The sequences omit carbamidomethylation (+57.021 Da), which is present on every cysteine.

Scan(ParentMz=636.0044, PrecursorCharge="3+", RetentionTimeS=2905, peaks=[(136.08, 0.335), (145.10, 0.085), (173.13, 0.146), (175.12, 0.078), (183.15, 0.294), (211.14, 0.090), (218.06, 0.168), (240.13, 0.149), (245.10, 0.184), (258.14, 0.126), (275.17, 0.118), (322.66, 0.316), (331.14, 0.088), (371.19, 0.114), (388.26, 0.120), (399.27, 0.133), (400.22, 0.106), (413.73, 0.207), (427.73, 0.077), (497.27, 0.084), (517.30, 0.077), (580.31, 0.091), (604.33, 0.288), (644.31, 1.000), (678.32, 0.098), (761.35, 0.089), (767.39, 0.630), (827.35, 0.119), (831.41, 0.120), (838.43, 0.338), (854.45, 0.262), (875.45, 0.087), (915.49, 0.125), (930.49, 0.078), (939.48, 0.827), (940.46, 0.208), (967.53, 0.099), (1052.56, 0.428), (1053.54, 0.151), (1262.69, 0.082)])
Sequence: AKAEPM[+15.9949]PLITAYSEIQK (99%)
Modified residues: oxidation on M6
Formula: C85H140N20O27S
Error: -0.2 ppm
Intensity explained: 76%
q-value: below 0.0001
From protein: DJ-1/PfpI domain-containing protein (SMACR_00892, A0A8S8ZPG9)
Location: 102-118
Species: Sordaria macrospora
Precursor neutral mass: 1904.991 Da
Residues the ladder does not order: A1-E4, Q16-K17
Ion assignments:
136.08 imm. Y
183.15 int. PL-CO
211.14 int. PL
240.13 b5-H2O²⁺
245.10 int. PM[+15.9949]
258.14 y2-NH3
275.17 y2
322.66 b6²⁺
371.19 b7²⁺
388.26 y3
400.22 b4
427.73 b8²⁺
497.27 b5
517.30 y4
580.31 b6-CH4SO
604.33 y5
644.31 b6
767.39 y6
838.43 y7
854.45 b8
939.48 y8
967.53 b9
1052.56 y9
1262.69 y11

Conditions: This sample is of Sordaria macrospora origin. The sample: strain: R19027 (wild type); genotype: wild type; genome: PRJNA391581; material: mycelium; time: 7 days; medium: BMM liquid medium; method: trypsin digestion, pH 8. Cleavage enzyme: trypsin.